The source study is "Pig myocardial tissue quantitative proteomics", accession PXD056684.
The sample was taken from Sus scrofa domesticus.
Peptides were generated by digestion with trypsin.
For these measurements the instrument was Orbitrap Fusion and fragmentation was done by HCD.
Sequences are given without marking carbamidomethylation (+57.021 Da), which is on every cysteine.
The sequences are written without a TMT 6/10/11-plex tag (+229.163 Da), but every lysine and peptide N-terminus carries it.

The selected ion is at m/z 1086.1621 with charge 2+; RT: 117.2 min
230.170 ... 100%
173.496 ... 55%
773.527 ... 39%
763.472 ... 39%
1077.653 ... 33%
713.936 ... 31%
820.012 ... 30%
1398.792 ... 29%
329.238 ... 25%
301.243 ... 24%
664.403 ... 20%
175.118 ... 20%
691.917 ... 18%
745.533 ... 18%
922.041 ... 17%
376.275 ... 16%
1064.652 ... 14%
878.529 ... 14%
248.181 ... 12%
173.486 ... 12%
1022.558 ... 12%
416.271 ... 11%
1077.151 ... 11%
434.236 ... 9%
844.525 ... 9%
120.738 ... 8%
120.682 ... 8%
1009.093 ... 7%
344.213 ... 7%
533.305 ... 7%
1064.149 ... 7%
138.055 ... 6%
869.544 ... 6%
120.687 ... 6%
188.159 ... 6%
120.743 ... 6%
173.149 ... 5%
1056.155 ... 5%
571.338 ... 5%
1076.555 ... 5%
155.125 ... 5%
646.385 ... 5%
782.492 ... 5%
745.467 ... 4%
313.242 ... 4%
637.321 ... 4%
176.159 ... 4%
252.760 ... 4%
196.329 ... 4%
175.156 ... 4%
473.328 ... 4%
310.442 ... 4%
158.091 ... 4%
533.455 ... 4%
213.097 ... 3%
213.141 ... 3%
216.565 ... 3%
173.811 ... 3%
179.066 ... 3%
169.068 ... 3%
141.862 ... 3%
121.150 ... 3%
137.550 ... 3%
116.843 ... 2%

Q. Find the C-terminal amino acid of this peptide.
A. Residue: arginine (R).

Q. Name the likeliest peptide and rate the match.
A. VSKPTLNEVVIVSATR - very high, 99%

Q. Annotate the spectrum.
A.
y1+ 175.12
y4+ 434.24
y5+ 533.31
y6+ 646.39
y8+ 844.53
y13+ 1398.79
y14++ 878.53
y15++ 922.04
b1+ 329.24
b2+ 416.27
b3+ 773.53
b8++ 664.40
b9++ 713.94
b10++ 763.47
b11++ 820.01
b12++ 869.54
y1-NH3+ 158.09
a1+ 301.24
a3+ 745.53
precursor-H2O++ 1077.15
precursor-NH3++ 1077.65
whole tag 230.17

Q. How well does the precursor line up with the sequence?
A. +0.3 ppm, based on a calculated m/z of 1086.1618.